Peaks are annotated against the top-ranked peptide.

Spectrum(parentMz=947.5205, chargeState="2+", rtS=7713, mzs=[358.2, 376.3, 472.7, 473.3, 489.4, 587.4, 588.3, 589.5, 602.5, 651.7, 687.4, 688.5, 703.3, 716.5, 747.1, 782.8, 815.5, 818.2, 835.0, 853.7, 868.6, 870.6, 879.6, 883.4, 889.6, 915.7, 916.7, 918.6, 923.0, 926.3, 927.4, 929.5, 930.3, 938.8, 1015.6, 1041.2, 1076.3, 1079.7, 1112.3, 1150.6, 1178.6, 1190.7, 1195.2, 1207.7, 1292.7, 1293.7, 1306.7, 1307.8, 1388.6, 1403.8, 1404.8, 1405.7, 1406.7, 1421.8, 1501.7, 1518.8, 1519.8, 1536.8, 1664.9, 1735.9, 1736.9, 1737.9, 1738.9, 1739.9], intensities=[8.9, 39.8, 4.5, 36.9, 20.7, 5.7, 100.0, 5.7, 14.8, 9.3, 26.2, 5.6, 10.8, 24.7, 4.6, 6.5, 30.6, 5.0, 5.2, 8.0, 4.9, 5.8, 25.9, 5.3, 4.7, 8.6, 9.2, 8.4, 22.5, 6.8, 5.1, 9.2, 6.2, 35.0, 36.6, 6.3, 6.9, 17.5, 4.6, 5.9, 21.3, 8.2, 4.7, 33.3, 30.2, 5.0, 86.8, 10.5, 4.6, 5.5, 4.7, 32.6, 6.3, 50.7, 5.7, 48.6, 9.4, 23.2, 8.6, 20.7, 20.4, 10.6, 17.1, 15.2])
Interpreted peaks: 376.3 y1 +K[+229.1629], 489.4 y2 +I, 602.5 y3 +L, 716.5 y4 +N, 879.6 y5 +Y, 1079.7 y7 +EA, 1207.7 y8 +Q, 1306.7 y9 +V, 1421.8 y10 +D, 1536.8 y11 +D, 358.2 b1 +[+229.1629]-Q, 473.3 b2 +D, 588.3 b3 +D, 687.4 b4 +V, 815.5 b5 +Q, 1015.6 b7 +EA, 1178.6 b8 +Y, 1292.7 b9 +N, 1405.7 b10 +L, 1518.8 b11 +I, 1190.7 y8-NH3, 1403.8 y10-H2O, 1388.6 b10-NH3, 1501.7 b11-NH3, 1150.6 a8, 938.8 precursor-H2O++, 589.5 b3 iso1, 688.5 b4 iso1, 1293.7 b9 iso1, 1307.8 y9 iso1, 1406.7 b10 iso1
Suggested sequence: [+229.1629]-QDDVQEAYNLIK[+229.1629]
Match probability: 0.99
Modified residues: a TMT 6/10/11-plex tag on the N-terminus and a TMT 6/10/11-plex tag on K12
Molecular formula: C78[13C]8H138N18[15N]2O27
Cleavages seen: 10 of 11
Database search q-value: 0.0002
Species: Homo sapiens
Precursor neutral mass: 1893.026 Da
Stretches of unproven order: E6-A7

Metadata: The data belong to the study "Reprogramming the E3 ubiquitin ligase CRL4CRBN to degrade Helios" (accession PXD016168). Taxon: Homo sapiens. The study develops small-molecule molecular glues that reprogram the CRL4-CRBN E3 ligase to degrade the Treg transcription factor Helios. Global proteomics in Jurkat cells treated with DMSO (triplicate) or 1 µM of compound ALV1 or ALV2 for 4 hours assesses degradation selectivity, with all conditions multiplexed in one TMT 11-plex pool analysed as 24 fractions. Sample conditions: run type: fraction series; strain: Jurkat; material: cells; health: T-cell acute lymphoblastic leukemia cell line; time: 4 hours; tmt channels: vehicle (DMSO) x3, ALV1 1 µM, ALV2 1 µM; fraction: 7. The sample was digested using trypsin. Fragmentation was carried out by CID, with Orbitrap Fusion Lumos as the instrument. Fragment masses are of low resolution, good to about 0.5 m/z.